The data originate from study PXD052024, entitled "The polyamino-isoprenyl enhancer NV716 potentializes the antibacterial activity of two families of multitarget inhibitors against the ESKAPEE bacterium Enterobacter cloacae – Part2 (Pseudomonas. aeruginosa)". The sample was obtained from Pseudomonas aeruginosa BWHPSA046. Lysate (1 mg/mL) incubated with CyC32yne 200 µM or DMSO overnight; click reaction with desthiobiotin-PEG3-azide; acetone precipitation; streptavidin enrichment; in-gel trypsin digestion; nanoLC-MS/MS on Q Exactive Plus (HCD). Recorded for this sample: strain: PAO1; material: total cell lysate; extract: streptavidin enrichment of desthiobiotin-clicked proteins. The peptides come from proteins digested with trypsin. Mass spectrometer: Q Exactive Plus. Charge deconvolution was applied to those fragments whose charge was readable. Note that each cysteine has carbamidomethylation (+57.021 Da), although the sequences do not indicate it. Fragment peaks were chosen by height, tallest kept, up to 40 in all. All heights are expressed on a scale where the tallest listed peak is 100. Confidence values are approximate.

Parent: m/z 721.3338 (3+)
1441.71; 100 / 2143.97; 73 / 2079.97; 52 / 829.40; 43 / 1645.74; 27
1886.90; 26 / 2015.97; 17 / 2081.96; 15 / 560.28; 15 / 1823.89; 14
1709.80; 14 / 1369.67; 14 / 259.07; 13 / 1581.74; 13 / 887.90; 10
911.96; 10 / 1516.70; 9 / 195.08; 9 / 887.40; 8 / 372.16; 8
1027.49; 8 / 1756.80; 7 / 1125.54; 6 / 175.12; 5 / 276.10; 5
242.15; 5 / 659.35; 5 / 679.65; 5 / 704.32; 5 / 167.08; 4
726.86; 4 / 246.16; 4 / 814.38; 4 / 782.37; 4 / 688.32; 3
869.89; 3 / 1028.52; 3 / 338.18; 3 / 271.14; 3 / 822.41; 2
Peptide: QM[Oxidation]LQEM[Oxidation]GREPTPEELGER [90%]
Elemental formula: C87H144N26O34S2 | Theoretical neutral mass: 2160.9780 Da | Precursor error: +0.7 ppm | Explained intensity: 34% | Bonds covered: 8 of 17 | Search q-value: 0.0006 | Measured neutral mass: 2160.980 Da
Fragment annotation: 829.40 = y7 | 1645.74 = y14 | 1886.90 = y16 | 1709.80 = y15-CH4SO | 1369.67 = y12 | 259.07 = b2-NH3 | 1581.74 = y14-CH4SO | 1516.70 = y13 | 887.40 = y15++ | 372.16 = b3-NH3 | 1027.49 = y9 | 175.12 = y1 | 276.10 = b2 | 814.38 = y14-H2O++